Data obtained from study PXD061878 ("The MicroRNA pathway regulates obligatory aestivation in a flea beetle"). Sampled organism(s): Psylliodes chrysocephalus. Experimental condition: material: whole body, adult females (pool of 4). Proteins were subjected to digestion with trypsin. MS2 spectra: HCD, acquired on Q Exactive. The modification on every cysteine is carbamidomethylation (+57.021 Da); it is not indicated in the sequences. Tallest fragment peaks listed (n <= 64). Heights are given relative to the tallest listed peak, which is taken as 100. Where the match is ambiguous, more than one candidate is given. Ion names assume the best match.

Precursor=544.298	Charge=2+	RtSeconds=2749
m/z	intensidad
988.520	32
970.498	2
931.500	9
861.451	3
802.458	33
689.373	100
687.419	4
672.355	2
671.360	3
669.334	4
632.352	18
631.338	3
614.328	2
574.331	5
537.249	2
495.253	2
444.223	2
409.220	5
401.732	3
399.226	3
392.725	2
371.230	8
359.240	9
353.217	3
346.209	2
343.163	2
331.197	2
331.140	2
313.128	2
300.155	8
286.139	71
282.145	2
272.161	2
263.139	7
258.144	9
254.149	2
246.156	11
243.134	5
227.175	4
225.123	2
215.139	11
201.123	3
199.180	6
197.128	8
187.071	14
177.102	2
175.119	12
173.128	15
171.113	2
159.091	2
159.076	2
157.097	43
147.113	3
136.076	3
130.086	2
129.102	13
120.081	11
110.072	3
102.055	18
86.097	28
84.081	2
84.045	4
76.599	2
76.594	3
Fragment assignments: {"175.12": "y1", "246.16": "y2", "359.24": "y3", "632.35": "y5", "689.37": "y6", "802.46": "y7", "401.73": "y7++", "931.50": "y8", "988.52": "y9", "157.10": "b2", "286.14": "b3", "399.23": "b4", "671.36": "y6-H2O", "392.73": "y7-H2O++", "129.10": "a2", "258.14": "a3", "371.23": "a4", "159.08": "internal GE-CO", "171.11": "internal IG", "187.07": "internal GE", "215.14": "internal EI-CO", "225.12": "internal EI-H2O", "243.13": "internal EI", "282.15": "internal GEI-H2O", "300.16": "internal GEI", "313.13": "internal GSW-H2O", "331.14": "internal GSW", "444.22": "internal IGSW", "84.05": "Imm-E-H2O", "86.10": "Imm-L/I", "102.06": "Imm-E", "159.09": "Imm-W"}
Putative IDs:
1) VGEIGSWLAR (secure)
Monoisotopic mass: 1086.5822 Da
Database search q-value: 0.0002
Protein: ATP synthase subunit f, mitochondrial (PSYICH_LOCUS3112, A0A9P0CMG5)
Taxon: Psylliodes chrysocephalus
Neutral mass: 1086.581 Da